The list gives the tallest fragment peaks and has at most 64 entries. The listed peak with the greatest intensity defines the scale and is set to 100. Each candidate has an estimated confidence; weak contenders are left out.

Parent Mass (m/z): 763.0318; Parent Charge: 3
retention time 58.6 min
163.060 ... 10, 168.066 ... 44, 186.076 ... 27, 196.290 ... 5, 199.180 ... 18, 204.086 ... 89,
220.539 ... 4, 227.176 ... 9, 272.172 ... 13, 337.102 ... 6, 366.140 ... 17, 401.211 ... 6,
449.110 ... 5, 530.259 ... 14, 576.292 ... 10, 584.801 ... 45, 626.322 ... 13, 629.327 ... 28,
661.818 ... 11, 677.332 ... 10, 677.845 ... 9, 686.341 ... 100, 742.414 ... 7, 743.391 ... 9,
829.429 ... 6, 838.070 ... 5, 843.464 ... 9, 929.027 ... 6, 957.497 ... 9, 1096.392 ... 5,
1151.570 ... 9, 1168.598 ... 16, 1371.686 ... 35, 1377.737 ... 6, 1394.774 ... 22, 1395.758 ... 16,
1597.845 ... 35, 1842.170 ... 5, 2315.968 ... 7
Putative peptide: LLPN[+892.3172]NTIVEEPR [highly likely]
Formula: C95H159N19O45
Monoisotopic mass: 2286.0737 Da
Observed mass: 2286.074 Da
Stretches of unproven order: P3-N4, P11-R12
What each peak is:
168.066  ox HexNAc-2H2O
186.076  ox HexNAc-H2O
199.180  a2
204.086  ox HexNAc
227.176  b2
272.172  y2
366.140  ox HexHexNAc
401.211  y3
530.259  y4
576.292  y10-NH3(2+)
584.801  y10(2+)
629.327  y5
742.414  y6
843.464  y7
957.497  y8
1151.570  y10-NH3
1168.598  y10
1394.774  Y0
1597.845  Y1

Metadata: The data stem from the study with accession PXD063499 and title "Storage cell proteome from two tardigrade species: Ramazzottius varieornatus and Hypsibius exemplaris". The study's record names Ramazzottius varieornatus and Hypsibius exemplaris. Storage cells from 100 starved adults per replicate isolated in HBSS, filtered (35 µm), processed with iST kit (lysis, trypsin digestion); nanoLC C18 120 min gradient, Orbitrap Exploris 480 with FAIMS (CV -45/-60), DDA HCD. Sample details: material: storage cells; treatment: starved 48 h. The peptides come from proteins digested with trypsin. The instrument in this experiment was Orbitrap Exploris 480; ions were fragmented by HCD.